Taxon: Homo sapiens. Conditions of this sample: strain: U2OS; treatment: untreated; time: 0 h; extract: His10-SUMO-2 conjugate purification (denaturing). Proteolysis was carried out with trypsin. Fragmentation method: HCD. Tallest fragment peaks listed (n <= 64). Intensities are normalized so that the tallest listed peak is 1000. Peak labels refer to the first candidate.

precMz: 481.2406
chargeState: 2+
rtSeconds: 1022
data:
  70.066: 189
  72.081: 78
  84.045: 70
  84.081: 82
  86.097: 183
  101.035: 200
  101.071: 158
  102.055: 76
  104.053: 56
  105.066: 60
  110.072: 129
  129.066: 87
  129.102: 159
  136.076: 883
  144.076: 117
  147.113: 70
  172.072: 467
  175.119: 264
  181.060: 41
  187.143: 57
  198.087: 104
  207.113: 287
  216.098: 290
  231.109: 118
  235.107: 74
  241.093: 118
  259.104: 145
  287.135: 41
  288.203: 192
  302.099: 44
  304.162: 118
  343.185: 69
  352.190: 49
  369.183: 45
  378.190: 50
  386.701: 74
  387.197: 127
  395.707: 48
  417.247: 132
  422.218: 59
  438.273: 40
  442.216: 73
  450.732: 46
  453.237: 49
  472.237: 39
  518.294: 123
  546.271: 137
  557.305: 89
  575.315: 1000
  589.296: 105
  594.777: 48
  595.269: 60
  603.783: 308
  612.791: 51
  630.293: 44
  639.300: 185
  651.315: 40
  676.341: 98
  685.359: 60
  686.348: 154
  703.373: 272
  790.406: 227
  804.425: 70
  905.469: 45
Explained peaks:
- y1 +R, 175.12
- y2 +E, 304.16
- y3 +I, 417.25
- y4 +T, 518.29
- y5 +G, 575.32
- y6 +Q, 703.37
- y6^2, 352.19
- y7 +S, 790.41
- y7^2, 395.71
- b1 +(+43.01)-G, 101.04
- b2 +A, 172.07
- b3 +S, 259.10
- y2-17, 287.14
- y5-18, 557.31
- y6-18, 685.36
- y6-17, 686.35
- y6-18^2, 343.19
- y7-18^2, 386.70
- y7-17^2, 387.20
- y8-18^2, 422.22
- b3-18, 241.09
- a2, 144.08
- a3, 231.11
- prec-18^2, 472.24
- int(SQ-18), 198.09
- int(SQ), 216.10
- E-18 immonium, 84.05
- L/I immonium, 86.10
- Q immonium, 101.07
- E immonium, 102.06
Rank 1: (+43.01)-GASQGTIER
Posterior probability: 0.99
Theoretical neutral mass: 960.4625 Da | Bonds covered: 8 of 8 | Protein: E3 ubiquitin-protein ligase Arkadia (RNF111, Q6ZNA4) | Precursor neutral mass: 960.467 Da | Residues the ladder does not order: none